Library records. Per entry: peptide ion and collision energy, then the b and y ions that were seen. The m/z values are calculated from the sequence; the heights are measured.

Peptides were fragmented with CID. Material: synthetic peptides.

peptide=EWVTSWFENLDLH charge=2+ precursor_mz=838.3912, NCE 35
269.161 [6] [y2+]
316.129 [9] [b2+]
384.188 [23] [y3+]
415.198 [7] [b3+]
497.272 [11] [y4+]
516.245 [7] [b4+]
537.256 [3] [y8++]
603.277 [9] [b5+]
611.315 [35] [y5+]
631.296 [7] [y10++]
680.830 [6] [y11++]
740.357 [42] [y6+]
773.870 [7] [y12++]
789.357 [22] [b6+]
887.426 [100] [y7+]
936.425 [9] [b7+]
1065.468 [8] [b8+]
1073.505 [67] [y8+]
1160.537 [48] [y9+]
1179.510 [3] [b9+]
1261.585 [53] [y10+]
1292.595 [12] [b10+]
1360.653 [18] [y11+]
1407.622 [4] [b11+]
1520.706 [9] [b12+]

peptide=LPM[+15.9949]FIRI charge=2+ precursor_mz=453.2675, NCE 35
211.144 [2] [b2+]
288.203 [3] [y2+]
348.199 [7] [y5++]
387.720 [6] [b6++]
396.725 [100] [y6++]
401.287 [3] [y3+]
548.355 [8] [y4+]
695.391 [9] [y5+]
792.444 [3] [y6+]

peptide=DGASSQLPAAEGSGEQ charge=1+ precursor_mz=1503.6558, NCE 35
477.194 [1] [y5+]
606.237 [2] [y6+]
659.299 [4] [b7+]
677.274 [3] [y7+]
827.389 [15] [b9+]
845.364 [100] [y9+]
898.427 [10] [b10+]
958.448 [20] [y10+]
1027.469 [17] [b11+]
1084.491 [3] [b12+]
1086.506 [3] [y11+]
1171.523 [7] [b13+]
1173.538 [5] [y12+]
1228.544 [3] [b14+]
1260.570 [5] [y13+]
1331.607 [2] [y14+]
1357.587 [22] [b15+]
1388.629 [2] [y15+]